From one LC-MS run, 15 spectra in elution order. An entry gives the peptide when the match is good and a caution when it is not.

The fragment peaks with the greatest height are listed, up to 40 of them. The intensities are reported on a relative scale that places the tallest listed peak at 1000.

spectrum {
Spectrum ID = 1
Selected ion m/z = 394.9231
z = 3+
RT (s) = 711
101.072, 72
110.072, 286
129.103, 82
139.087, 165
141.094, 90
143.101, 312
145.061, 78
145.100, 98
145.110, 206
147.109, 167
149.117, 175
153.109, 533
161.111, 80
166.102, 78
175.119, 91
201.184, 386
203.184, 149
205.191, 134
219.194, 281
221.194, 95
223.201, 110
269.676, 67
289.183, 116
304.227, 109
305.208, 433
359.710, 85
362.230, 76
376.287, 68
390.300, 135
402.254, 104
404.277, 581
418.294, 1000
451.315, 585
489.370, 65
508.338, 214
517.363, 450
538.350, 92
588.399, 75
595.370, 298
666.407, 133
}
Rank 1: [iTRAQ8plex]-LVQILHR
Chance of being right: 30%
Peak labels: 101.072: Q immonium, 110.072: H immonium, 175.119: y1, 269.676: y4 2+, 390.300: a1, 418.294: b1, 489.370: a2, 517.363: b2, 538.350: y4, 666.407: y5

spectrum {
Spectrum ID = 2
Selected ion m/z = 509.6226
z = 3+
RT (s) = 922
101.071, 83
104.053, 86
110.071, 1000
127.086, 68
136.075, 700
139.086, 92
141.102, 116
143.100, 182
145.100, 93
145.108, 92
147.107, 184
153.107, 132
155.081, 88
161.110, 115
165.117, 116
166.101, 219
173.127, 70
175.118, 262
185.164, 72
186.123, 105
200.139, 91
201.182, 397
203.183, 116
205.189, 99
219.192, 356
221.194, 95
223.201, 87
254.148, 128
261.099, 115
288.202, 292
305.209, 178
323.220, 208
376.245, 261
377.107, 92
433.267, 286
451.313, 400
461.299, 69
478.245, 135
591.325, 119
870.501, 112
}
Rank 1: [iTRAQ8plex]-QHSPGVLTDLR
Chance of being right: 45%
Peak labels: 101.071: Q immonium, 110.071: H immonium, 175.118: y1, 254.148: PGV internal, 288.202: y2, 433.267: b1, 870.501: y8

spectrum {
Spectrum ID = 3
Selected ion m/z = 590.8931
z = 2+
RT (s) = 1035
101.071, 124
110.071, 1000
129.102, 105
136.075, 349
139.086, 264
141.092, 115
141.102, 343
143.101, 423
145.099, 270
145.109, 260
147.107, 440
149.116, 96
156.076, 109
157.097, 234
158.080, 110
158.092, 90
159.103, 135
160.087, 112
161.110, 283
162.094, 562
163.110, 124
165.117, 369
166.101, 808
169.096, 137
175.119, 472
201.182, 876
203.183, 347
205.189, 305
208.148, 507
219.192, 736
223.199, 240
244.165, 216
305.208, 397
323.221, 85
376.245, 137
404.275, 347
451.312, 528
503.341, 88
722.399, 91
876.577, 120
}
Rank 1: no peptide assigned

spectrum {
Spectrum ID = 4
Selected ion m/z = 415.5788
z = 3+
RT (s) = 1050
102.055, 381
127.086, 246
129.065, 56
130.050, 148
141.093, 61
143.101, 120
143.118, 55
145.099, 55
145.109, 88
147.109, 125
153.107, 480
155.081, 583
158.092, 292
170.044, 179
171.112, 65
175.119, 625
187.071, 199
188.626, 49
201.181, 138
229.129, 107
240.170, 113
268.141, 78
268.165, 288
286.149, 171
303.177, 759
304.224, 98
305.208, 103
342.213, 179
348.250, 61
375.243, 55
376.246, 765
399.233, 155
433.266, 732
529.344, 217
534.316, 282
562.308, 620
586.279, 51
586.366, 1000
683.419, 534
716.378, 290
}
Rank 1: [iTRAQ8plex]-AGEPGLLGAR
Chance of being right: 98%
Peak labels: 102.055: E immonium, 127.086: PG-CO internal, 129.065: GA internal, 143.118: GL-CO internal, 155.081: PG internal, 158.092: y1-NH3, 171.112: GL internal, 175.119: y1, 187.071: GE internal, 229.129: y2-NH3, 268.165: PGL internal, 286.149: y3-NH3, 303.177: y3, 342.213: y7 2+, 348.250: a1, 376.246: b1, 399.233: y4-NH3, 433.266: b2, 529.344: y5, 534.316: a3, 562.308: b3, 586.366: y6, 683.419: y7, 716.378: b5

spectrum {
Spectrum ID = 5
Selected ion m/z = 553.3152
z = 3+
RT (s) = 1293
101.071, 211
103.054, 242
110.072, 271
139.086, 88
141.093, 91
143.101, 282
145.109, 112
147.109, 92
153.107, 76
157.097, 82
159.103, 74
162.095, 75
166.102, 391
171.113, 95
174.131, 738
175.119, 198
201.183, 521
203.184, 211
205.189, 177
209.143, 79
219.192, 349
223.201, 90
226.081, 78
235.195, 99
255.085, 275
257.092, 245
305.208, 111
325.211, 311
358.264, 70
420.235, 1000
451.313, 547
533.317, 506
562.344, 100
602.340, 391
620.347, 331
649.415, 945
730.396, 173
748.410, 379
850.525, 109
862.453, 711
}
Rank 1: [iTRAQ8plex]-DLSQNFPTK[iTRAQ8plex]
Chance of being right: 90%
Peak labels: 101.071: Q immonium, 305.208: intact tag, 325.211: y3 2+, 420.235: b1, 451.313: y1, 533.317: b2, 602.340: b3-H2O, 620.347: b3, 649.415: y3, 730.396: b4-H2O, 748.410: b4, 862.453: b5

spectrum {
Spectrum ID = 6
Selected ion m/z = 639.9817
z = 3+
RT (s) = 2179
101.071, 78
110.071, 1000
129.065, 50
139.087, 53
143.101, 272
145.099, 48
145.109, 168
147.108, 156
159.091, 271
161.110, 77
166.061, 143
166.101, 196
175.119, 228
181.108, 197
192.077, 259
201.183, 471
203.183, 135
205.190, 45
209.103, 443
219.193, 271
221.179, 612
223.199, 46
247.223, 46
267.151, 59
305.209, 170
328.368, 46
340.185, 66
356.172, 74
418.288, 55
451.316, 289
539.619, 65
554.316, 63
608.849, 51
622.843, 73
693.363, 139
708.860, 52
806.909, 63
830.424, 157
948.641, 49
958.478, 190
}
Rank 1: no peptide assigned

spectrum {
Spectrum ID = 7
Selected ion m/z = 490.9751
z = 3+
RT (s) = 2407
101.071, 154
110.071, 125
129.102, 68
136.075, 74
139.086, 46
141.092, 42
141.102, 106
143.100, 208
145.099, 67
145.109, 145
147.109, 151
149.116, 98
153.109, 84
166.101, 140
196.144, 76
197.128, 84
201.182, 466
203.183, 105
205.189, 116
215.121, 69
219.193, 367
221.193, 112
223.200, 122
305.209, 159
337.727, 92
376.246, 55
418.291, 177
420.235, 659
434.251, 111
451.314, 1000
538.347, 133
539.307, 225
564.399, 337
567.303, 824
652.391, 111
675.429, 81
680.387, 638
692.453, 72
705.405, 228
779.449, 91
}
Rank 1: [iTRAQ8plex]-DFLVQIK[iTRAQ8plex]
Chance of being right: 90%
Peak labels: 101.071: Q immonium, 305.209: intact tag, 420.235: b1, 451.314: y1, 539.307: a2, 564.399: y2, 567.303: b2, 652.391: a3, 675.429: y3-NH3, 680.387: b3, 692.453: y3, 779.449: b4

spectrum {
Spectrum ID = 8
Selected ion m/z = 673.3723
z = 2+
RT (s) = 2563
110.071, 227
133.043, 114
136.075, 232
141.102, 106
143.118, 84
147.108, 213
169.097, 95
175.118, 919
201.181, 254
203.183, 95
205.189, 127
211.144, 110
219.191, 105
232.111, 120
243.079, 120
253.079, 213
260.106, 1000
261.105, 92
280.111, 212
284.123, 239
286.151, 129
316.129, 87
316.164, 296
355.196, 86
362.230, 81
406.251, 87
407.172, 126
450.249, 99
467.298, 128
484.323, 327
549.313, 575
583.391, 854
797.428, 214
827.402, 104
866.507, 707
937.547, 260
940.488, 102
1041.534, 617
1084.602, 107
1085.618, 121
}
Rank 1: [iTRAQ8plex]-TLYDVFQR
Chance of being right: 85%
Peak labels: 136.075: Y immonium, 175.118: y1, 286.151: y2-NH3, 450.249: y3, 549.313: y4, 797.428: b4, 827.402: y6, 940.488: y7

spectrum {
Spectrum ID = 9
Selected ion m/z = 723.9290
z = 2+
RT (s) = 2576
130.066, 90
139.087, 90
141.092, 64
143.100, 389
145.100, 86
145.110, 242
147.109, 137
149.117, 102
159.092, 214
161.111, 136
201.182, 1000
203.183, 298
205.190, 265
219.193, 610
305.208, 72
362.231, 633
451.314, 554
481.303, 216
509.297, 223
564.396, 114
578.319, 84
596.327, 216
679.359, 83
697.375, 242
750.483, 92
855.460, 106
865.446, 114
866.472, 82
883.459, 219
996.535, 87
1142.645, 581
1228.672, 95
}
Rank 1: [iTRAQ8plex]-GFSTWLK[iTRAQ8plex]
Chance of being right: 90%
Peak labels: 159.092: W immonium, 305.208: intact tag, 362.231: b1, 451.314: y1, 481.303: a2, 509.297: b2, 564.396: y2, 578.319: b3-H2O, 596.327: b3, 679.359: b4-H2O, 697.375: b4, 855.460: a5, 865.446: b5-H2O, 883.459: b5, 996.535: b6

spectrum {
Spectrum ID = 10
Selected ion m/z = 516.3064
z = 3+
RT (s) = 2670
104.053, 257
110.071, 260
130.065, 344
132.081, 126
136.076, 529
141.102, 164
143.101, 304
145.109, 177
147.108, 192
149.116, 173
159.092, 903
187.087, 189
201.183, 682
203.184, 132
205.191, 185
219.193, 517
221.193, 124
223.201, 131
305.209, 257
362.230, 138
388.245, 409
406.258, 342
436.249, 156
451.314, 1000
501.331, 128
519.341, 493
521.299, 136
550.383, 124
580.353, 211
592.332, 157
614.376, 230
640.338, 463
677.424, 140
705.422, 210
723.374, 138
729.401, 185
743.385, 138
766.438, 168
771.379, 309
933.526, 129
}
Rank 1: [iTRAQ8plex]-TLWLDYK[iTRAQ8plex]
Chance of being right: 90%
Peak labels: 136.076: Y immonium, 159.092: W immonium, 305.209: intact tag, 406.258: b1, 451.314: y1, 501.331: b2-H2O, 519.341: b2, 614.376: y2, 677.424: a3, 705.422: b3, 729.401: y3, 933.526: b5

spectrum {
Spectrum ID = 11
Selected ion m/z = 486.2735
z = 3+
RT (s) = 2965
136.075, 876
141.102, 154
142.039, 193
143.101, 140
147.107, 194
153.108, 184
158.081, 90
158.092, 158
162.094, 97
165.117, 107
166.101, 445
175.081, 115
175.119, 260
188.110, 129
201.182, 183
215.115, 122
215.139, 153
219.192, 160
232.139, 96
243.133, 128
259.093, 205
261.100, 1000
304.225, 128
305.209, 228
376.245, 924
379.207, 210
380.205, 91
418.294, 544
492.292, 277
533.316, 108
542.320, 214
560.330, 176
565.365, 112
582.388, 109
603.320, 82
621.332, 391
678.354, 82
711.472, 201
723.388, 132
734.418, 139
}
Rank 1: [iTRAQ8plex]-APSYIEIFGR
Chance of being right: 99%
Peak labels: 136.075: Y immonium, 158.092: y1-NH3, 175.119: y1, 215.115: y2-NH3, 215.139: IE-CO internal, 232.139: y2, 243.133: IE internal, 305.209: intact tag, 376.245: b1, 379.207: y3, 492.292: y4, 542.320: b3-H2O, 560.330: b3, 603.320: y5-H2O, 621.332: y5, 723.388: b4, 734.418: y6

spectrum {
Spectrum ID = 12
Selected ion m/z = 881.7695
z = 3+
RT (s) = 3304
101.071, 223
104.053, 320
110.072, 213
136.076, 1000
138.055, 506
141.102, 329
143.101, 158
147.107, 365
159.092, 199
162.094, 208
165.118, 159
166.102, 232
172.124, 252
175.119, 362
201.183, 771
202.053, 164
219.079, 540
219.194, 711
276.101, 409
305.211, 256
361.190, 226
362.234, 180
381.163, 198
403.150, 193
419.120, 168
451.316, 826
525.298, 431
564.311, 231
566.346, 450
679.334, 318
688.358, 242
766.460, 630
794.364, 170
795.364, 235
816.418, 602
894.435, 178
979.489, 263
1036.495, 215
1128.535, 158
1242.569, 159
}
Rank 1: [iTRAQ8plex]-GYYQYGYDGMDFISLDK[iTRAQ8plex]
Chance of being right: 95%
Peak labels: 101.071: Q immonium, 104.053: M immonium, 136.076: Y immonium, 305.211: intact tag, 362.234: b1, 419.120: DGMD internal, 451.316: y1, 525.298: b2, 566.346: y2, 688.358: b3, 766.460: y4, 816.418: b4, 979.489: b5, 1036.495: b6

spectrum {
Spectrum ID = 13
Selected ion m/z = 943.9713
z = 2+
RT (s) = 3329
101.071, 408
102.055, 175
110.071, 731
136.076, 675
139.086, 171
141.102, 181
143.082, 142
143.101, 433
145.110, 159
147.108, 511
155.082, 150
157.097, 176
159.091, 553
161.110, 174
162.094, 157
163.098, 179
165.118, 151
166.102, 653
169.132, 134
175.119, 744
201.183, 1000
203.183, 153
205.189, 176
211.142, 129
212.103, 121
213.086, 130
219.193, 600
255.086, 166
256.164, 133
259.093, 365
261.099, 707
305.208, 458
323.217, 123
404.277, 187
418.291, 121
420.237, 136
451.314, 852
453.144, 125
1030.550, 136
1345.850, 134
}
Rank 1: no peptide assigned

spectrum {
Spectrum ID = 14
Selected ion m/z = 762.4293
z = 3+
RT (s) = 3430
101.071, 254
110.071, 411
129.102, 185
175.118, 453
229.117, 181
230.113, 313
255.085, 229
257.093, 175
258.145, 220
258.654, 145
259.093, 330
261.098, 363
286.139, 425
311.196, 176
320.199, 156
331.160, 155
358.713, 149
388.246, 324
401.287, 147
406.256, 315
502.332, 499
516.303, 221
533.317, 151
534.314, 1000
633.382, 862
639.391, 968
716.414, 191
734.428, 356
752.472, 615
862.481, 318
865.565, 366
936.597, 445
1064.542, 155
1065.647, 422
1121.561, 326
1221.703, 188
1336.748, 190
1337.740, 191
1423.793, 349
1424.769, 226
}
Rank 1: unidentified

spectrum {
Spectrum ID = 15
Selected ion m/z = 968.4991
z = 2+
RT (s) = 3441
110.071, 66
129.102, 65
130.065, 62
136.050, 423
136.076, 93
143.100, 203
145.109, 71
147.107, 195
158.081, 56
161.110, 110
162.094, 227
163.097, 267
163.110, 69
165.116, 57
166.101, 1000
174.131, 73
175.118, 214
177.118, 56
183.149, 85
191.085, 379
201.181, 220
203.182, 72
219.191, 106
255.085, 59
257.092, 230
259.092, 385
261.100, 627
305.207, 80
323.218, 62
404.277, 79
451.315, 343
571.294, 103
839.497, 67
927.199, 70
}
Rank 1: none found

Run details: Digest: trypsin. Mass spectrometer used: Q Exactive.